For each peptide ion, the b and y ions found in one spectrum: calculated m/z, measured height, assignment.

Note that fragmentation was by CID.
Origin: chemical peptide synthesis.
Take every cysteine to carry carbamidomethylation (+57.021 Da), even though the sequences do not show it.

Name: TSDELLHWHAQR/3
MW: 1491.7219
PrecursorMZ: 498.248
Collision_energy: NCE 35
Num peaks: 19
189.0870 5 b2
304.1139 2 b3
349.1801 4 y5^2+
374.2146 3 y3
398.6954 1 b7^2+
417.7095 10 y6^2+
433.1565 2 b4
474.2516 7 y7^2+
491.7351 2 b8^2+
511.2736 2 y4
530.7936 13 y8^2+
546.2406 4 b5
560.2645 2 b9^2+
595.3149 18 y9^2+
652.8284 100 y10^2+
659.3246 2 b6
696.3444 25 y11^2+
697.3528 6 y5
796.3835 1 b7

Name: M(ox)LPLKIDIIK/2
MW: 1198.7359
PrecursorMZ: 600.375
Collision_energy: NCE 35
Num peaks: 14
260.1969 4 y2
261.1267 10 b2
358.1795 1 b3
373.2809 14 y3
470.7804 74 b8^2+
488.3079 4 y4
527.3224 3 b9^2+
712.4426 3 b6
729.4869 8 y6
827.4695 20 b7
842.5710 3 y7
939.6237 100 y8
940.5536 57 b8
1053.6377 18 b9

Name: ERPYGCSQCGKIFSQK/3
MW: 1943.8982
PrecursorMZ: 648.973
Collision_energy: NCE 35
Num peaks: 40
255.1396 3 y4^2+
275.1714 5 y2
286.1510 24 b2
311.6816 5 y5^2+
362.2034 19 y3
375.7291 8 y6^2+
382.1632 5 b6^2+
383.2037 3 b3
404.2398 5 y7^2+
425.6793 5 b7^2+
484.2551 43 y8^2+
489.7085 8 b8^2+
509.2718 35 y4
546.2671 30 b4
548.2844 27 y9^2+
569.7239 22 b9^2+
591.8004 22 y10^2+
598.2346 14 b10^2+
603.2885 43 b5
622.3559 78 y5
662.2820 5 b11^2+
671.8157 8 y11^2+
700.3265 19 y12^2+
718.8241 24 b12^2+
750.4509 14 y6
763.3192 22 b6
781.8582 24 y13^2+
792.3583 24 b13^2+
807.4723 43 y7
830.3845 100 y14^2+
835.8743 22 b14^2+
850.3512 30 b7
899.9036 68 b15^2+
908.4351 30 y15^2+
967.5030 35 y8
978.4098 27 b8
1138.4404 8 b9
1182.5936 3 y10
1195.4619 5 b10
1323.5569 5 b11

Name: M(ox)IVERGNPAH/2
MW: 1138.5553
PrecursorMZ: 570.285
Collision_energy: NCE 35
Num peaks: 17
324.1666 17 y3
360.1952 5 b3
408.7053 3 b7^2+
438.2096 2 y4
440.2252 5 y8^2+
457.2317 5 b8^2+
489.2378 3 b4
492.7502 23 b9^2+
495.2310 3 y5
496.7672 3 y9^2+
645.3389 3 b5
651.3322 5 y6
780.3748 7 y7
816.4033 38 b7
879.4431 8 y8
913.4560 2 b8
984.4931 100 b9

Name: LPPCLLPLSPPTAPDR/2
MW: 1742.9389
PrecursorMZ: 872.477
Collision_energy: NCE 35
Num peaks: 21
387.1987 4 y3
468.2275 7 b4
581.3116 18 b5
582.3246 5 y11^2+
656.3362 2 y6
694.3956 54 b6
753.3890 29 y7
767.4083 16 y14^2+
791.4484 3 b7
815.9347 65 y15^2+
840.4210 13 y8
904.5325 6 b8
953.5051 2 y9
991.5645 13 b9
1050.5579 100 y10
1163.6418 16 y11
1276.7260 3 y12
1357.7548 4 b13
1436.7566 1 y13
1533.8093 19 y14
1569.8345 2 b15

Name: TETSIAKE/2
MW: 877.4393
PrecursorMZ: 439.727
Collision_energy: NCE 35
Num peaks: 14
148.0604 9 y1
231.0975 53 b2
276.1554 6 y2
332.1452 9 b3
347.1925 11 y3
366.2003 6 b7^2+
419.1772 3 b4
460.2766 6 y4
532.2613 4 b5
547.3086 16 y5
603.2985 7 b6
648.3563 100 y6
731.3934 15 b7
777.3989 1 y7

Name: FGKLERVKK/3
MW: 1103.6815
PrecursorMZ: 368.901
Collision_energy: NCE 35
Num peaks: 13
147.1128 8 y1
205.0972 6 b2
265.6923 4 y4^2+
330.2136 4 y5^2+
333.1921 6 b3
386.7556 9 y6^2+
415.7478 4 b7^2+
446.2762 13 b4
450.8031 11 y7^2+
479.7953 100 b8^2+
575.3188 4 b5
772.5040 2 y6
830.4883 2 b7

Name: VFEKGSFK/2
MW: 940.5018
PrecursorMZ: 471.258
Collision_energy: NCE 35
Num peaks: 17
147.1128 8 y1
219.6210 53 y4^2+
247.1441 27 b2
294.1812 3 y2
348.1898 5 y6^2+
376.1867 6 b3
381.2133 3 y3
398.2054 9 b7^2+
421.7240 100 y7^2+
438.2347 28 y4
504.2816 2 b4
561.3031 2 b5
566.3297 31 y5
648.3351 4 b6
695.3723 97 y6
795.4036 19 b7
842.4407 22 y7